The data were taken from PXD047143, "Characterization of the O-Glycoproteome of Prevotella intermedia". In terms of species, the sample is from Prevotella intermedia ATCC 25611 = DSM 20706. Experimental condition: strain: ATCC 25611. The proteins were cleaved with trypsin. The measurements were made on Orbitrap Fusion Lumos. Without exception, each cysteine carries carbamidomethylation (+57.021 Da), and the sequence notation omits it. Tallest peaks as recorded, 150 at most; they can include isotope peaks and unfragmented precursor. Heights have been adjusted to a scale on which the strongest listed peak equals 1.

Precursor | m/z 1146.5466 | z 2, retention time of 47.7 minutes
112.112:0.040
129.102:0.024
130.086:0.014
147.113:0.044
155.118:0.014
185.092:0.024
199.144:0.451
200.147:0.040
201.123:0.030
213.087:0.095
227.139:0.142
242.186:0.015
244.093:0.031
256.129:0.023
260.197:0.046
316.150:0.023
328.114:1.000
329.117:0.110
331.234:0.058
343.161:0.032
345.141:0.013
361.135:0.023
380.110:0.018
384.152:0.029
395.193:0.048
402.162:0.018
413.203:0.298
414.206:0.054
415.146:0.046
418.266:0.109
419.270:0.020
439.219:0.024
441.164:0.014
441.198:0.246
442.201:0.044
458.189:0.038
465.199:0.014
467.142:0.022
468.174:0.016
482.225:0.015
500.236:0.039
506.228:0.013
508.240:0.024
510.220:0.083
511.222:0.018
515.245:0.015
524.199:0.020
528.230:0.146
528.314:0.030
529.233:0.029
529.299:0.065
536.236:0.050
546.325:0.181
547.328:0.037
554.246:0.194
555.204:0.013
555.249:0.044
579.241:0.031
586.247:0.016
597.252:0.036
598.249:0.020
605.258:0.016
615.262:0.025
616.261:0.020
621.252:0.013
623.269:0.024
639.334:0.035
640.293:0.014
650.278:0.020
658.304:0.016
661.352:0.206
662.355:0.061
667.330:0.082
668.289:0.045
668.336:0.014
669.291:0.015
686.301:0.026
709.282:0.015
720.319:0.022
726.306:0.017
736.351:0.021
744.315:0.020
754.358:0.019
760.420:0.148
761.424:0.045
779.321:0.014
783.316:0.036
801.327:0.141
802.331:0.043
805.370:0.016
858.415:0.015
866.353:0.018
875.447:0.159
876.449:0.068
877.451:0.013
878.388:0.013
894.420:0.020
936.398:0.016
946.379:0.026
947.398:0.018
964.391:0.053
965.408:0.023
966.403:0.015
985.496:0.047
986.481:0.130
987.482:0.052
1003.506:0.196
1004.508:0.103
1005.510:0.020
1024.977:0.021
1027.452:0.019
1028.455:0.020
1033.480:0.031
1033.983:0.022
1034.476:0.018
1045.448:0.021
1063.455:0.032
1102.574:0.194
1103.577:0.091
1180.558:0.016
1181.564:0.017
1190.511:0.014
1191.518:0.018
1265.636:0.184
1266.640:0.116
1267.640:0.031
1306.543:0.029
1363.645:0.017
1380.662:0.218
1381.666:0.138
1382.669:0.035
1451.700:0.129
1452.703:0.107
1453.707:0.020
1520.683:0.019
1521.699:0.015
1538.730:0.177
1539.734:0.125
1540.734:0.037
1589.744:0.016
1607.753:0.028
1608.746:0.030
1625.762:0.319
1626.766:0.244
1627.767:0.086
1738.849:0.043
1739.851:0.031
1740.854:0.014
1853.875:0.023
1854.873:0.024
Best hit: (+26.02)-SLPDDISSADYVQDVDQSALK - moderate
Annotation:
m/z 129.102: y1-H2O
m/z 130.086: y1-NH3
m/z 147.113: y1
m/z 185.092: internal PD-CO
m/z 199.144: a2
m/z 200.147: a2 13C
m/z 201.123: internal IS
m/z 213.087: internal PD
m/z 227.139: b2
m/z 242.186: y2-H2O
m/z 244.093: internal QD
m/z 260.197: y2
m/z 316.150: internal DIS
m/z 328.114: internal PDD
m/z 329.117: internal PDD 13C
m/z 331.234: y3
m/z 343.161: internal VQD
m/z 361.135: internal SSAD
m/z 402.162: internal DQSA
m/z 418.266: y4
m/z 419.270: y4 13C
m/z 439.219: b4
m/z 441.198: internal LPDD
m/z 442.201: internal LPDD 13C
m/z 458.189: internal QDVD
m/z 506.228: internal DYVQ
m/z 528.230: internal PDDIS
m/z 528.314: y5-H2O
m/z 529.233: internal PDDIS 13C
m/z 529.299: y5-NH3
m/z 536.236: b5-H2O
m/z 546.325: y5
m/z 547.328: y5 13C
m/z 554.246: b5
m/z 555.249: b5 13C
m/z 615.262: internal PDDISS
m/z 616.261: internal PDDISS 13C
m/z 639.334: a6
m/z 661.352: y6
m/z 662.355: y6 13C
m/z 667.330: b6
m/z 668.336: b6 13C
m/z 736.351: b7-H2O
m/z 754.358: b7
m/z 760.420: y7
m/z 761.424: y7 13C
m/z 858.415: y8-NH3
m/z 875.447: y8
m/z 876.449: y8 13C
m/z 877.451: y8 13C2
m/z 894.420: b9-H2O
m/z 985.496: y9-H2O
m/z 986.481: y9-NH3
m/z 987.482: y9-NH3 13C
m/z 1003.506: y9
m/z 1004.508: y9 13C
m/z 1005.510: y9 13C2
m/z 1024.977: y19-NH3^2+
m/z 1027.452: b10
m/z 1028.455: b10 13C
m/z 1033.480: y19^2+
m/z 1033.983: y19^2+ 13C
m/z 1102.574: y10
m/z 1103.577: y10 13C
m/z 1190.511: b11
m/z 1191.518: b11 13C
m/z 1265.636: y11
m/z 1266.640: y11 13C
m/z 1267.640: y11 13C2
m/z 1363.645: y12-NH3
m/z 1380.662: y12
m/z 1381.666: y12 13C
m/z 1382.669: y12 13C2
m/z 1451.700: y13
m/z 1452.703: y13 13C
m/z 1453.707: y13 13C2
m/z 1538.730: y14
m/z 1539.734: y14 13C
m/z 1540.734: y14 13C2
m/z 1607.753: y15-H2O
m/z 1608.746: y15-H2O 13C
m/z 1625.762: y15
m/z 1626.766: y15 13C
m/z 1627.767: y15 13C2
m/z 1738.849: y16
m/z 1739.851: y16 13C
m/z 1740.854: y16 13C2
m/z 1853.875: y17
m/z 1854.873: y17 13C